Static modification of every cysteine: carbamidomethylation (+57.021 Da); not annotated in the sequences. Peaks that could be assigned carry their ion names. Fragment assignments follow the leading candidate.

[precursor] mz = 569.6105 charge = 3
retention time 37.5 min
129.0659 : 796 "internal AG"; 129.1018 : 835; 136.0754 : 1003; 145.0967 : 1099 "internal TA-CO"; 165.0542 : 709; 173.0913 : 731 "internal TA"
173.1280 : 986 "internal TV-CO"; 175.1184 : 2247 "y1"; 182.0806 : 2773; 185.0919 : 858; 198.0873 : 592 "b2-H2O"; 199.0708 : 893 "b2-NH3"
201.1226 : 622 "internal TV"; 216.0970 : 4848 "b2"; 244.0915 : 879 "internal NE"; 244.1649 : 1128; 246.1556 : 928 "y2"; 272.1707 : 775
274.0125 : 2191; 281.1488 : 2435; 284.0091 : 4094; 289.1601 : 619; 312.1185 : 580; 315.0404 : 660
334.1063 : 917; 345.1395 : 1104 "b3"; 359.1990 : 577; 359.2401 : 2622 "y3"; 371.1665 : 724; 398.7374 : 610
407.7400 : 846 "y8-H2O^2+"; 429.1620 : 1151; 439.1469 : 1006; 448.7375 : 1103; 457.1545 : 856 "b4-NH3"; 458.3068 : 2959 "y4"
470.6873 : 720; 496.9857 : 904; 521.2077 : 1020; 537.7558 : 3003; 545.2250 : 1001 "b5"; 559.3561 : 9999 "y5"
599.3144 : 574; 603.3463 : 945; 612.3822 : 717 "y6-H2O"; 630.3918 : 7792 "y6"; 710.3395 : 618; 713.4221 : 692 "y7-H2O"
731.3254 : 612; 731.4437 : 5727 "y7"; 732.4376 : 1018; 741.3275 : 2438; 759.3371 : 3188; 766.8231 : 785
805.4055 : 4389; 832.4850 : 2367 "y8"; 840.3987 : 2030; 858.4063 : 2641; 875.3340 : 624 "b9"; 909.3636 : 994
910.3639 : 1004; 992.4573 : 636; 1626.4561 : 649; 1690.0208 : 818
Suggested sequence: TNEEAGDGTTTATVLAR
ID confidence: 99%
Modified residues: none; Elemental formula: C68H115N21O30; Explained intensity: 49%; Protein match: 60 kDa heat shock protein, mitochondrial (HSPD1, P10809); Protein's organism: Homo sapiens; Measured neutral mass: 1705.810 Da; Order not shown by the fragments: T1-N2, E4-A5, G6-T9

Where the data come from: The sample was sourced from Homo sapiens. Fragment ions were generated by HCD.